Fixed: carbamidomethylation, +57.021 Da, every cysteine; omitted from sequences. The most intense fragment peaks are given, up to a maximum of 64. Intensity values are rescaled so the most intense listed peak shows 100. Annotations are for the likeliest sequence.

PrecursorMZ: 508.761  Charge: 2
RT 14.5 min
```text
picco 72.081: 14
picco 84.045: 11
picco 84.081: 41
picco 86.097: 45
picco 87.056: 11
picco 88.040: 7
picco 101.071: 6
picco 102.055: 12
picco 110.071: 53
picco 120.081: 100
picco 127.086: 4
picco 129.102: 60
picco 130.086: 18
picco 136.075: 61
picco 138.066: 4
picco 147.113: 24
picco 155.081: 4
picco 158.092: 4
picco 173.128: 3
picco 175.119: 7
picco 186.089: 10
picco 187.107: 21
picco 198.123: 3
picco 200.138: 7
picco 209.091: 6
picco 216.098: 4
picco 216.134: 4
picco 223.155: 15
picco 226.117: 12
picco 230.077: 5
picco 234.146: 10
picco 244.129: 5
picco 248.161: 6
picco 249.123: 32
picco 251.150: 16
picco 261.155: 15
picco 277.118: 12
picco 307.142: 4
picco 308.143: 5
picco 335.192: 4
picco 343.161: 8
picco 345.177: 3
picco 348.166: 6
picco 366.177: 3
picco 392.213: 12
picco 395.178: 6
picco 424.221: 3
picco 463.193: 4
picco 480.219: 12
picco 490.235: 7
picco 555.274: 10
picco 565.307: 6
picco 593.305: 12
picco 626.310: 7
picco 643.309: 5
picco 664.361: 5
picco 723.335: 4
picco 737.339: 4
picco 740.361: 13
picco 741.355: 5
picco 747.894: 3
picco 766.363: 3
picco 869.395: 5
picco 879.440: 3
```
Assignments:
147.113: y1 +K
261.155: y2 +N
424.221: y3 +Y
766.363: y6 +DNL
251.150: b2 +HL
366.177: b3 +D
480.219: b4 +N
593.305: b5 +L
129.102: y1-H2O
130.086: y1-NH3
244.129: y2-NH3
348.166: b3-H2O
463.193: b4-NH3
223.155: a2
565.307: a5
343.161: int(LDN)
84.081: immonium K-NH3
86.097: immonium L/I
87.056: immonium N
88.040: immonium D
110.071: immonium H
136.075: immonium Y
Potential peptides:
1. HLDNLYNK, near certain, 99%
Elemental formula: C45H69N13O14
Intensity explained: 51%
Bonds covered: 6 of 7
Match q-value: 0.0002
Organism: Plasmodium falciparum
Neutral mass: 1015.507 Da

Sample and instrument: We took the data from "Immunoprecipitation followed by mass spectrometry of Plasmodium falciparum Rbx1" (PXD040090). The sample analysed here came from Plasmodium falciparum 3D7. Interaction partners of the Plasmodium falciparum RING-box protein Rbx1 were identified by Myc-Trap immunoprecipitation from parasites episomally expressing myc-tagged PfRbx1. Wild type D10 parasites processed the same way served as the control, with three experiments each. Protein cleavage by trypsin. The instrument in this experiment was Q Exactive HF; ions were fragmented by HCD.